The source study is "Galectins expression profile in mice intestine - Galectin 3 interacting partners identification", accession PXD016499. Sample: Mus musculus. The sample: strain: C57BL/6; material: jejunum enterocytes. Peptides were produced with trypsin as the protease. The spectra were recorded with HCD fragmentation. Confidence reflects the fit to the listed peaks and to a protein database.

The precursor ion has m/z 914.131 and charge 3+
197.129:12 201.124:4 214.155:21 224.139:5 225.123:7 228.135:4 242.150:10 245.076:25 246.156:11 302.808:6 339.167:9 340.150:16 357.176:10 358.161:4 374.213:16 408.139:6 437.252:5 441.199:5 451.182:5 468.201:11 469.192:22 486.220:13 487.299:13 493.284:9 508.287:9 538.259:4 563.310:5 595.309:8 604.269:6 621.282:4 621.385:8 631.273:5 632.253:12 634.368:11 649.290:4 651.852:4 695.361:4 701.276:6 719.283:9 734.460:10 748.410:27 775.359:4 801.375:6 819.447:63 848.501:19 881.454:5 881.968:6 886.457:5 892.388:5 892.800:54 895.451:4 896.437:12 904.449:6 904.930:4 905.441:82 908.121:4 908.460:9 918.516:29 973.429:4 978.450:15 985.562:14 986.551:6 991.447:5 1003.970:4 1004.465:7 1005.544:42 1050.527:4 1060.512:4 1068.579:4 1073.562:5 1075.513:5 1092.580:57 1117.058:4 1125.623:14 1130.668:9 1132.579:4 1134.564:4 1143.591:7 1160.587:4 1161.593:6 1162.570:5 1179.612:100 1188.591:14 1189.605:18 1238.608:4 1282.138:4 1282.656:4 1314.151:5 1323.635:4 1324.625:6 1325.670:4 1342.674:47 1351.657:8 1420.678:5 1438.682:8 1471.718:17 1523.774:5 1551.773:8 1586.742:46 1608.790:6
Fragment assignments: y3 at 437.25, y4 at 508.29, y6 at 734.46, y7 at 848.50, y8 at 985.56, y8^2+ at 493.28, y9 at 1132.58, y10 at 1189.61, y10^2+ at 595.31, y11^2+ at 651.85, y12^2+ at 695.36, y15^2+ at 881.97, y22^2+ at 1314.15, b2 at 201.12, b8 at 978.45, b9 at 1075.51, b9^2+ at 538.26, b10 at 1188.59, b11 at 1351.66, b12 at 1438.68, b13 at 1551.77, b14 at 1608.79, b17^2+ at 1003.97, b18^2+ at 1060.51, b19^2+ at 1117.06, y10-64 at 1125.62, y10-64^2+ at 563.31, b12-18 at 1420.68, a13 at 1523.77, precursor-64^3+ at 892.80, precursor-18^3+ at 908.12, precursor-17^3+ at 908.46, b17^2+ isotope at 1004.47
Proposed sequence: ISETEFRDPIYSIGM[Oxidation]HNLLAYVR
Estimated probability: 99%
Competing matches: none
Mods: oxidation on M15 | Cleavages seen: 15 of 22 | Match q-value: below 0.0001 | Stretches of unproven order: E3-D8, Y21-R23
Another precursor seems to contribute: QLDEYSSSVANFLQAR (2+), giving b2 at 242.15, y2 at 246.16, b3 at 357.18, y3 at 374.21, b4 at 486.22, y4 at 487.30, y5 at 634.37, y6 at 748.41, y7 at 819.45, y8 at 918.52, y9 at 1005.54, y10 at 1092.58, y11 at 1179.61, y12 at 1342.67, y13 at 1471.72, y14 at 1586.74